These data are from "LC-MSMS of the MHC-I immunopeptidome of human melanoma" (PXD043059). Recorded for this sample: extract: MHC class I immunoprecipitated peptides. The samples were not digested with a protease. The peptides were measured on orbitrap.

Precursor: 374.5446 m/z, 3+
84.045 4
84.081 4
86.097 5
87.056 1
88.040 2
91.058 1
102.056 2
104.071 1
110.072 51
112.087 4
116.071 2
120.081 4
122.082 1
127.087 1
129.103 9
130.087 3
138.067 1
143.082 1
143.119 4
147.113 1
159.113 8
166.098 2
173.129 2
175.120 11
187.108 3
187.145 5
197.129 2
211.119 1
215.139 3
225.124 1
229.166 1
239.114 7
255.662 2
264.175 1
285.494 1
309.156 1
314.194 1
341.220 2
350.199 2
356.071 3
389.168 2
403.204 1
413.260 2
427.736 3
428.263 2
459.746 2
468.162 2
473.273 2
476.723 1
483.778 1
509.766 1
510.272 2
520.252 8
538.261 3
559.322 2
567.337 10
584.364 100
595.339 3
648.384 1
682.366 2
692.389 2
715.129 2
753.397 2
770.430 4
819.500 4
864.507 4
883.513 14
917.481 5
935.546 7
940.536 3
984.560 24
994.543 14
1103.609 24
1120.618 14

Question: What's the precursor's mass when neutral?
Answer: 1120.612 Da, the result of (m/z minus 1.00728) times 3.

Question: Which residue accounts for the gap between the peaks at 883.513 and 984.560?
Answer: The match is threonine (T): gap 101.047, residue mass 101.048.

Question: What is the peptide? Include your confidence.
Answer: HTLADGPVRR
Confidence: secure

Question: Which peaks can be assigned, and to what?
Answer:
imm L/I	86.097
imm D	88.040
imm H	110.072
imm R-NH3	112.087
y1	175.120
TL-CO internal	187.145
PV internal	197.129
a2	211.119
TL internal	215.139
b2	239.114
y4-NH3(2+)	255.662
y4(2+)	264.175
y2-NH3	314.194
y6(2+)	350.199
y3-NH3	413.260
y9-H2O(2+)	483.778
a5	510.272
b5-H2O	520.252
b5	538.261
y5-NH3	567.337
y5	584.364
y6-NH3	682.366
y7-NH3	753.397
y7	770.430
y8	883.513
y9	984.560